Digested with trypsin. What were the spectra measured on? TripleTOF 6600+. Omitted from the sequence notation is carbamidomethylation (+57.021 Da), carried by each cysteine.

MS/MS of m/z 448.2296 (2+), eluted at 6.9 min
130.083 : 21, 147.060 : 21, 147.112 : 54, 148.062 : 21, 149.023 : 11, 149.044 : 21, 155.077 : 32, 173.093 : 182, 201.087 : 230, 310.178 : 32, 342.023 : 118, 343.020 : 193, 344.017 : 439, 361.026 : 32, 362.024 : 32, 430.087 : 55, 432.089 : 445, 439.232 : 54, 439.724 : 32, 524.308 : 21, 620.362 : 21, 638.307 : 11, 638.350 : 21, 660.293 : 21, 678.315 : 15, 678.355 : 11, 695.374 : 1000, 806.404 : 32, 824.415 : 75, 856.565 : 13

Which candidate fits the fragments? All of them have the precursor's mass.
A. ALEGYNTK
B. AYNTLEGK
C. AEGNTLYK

C fits best. In terms of matched b and y ions, the counts are 2 for A, 2 for B and 7 for C.

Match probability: 99%
Peaks accounted for: 695.374: y6, 201.087: b2, 173.093: a2, 824.415: y7, 147.112: y1, 310.178: y2, 806.404: y7-H2O, 524.308: y4, 638.350: y5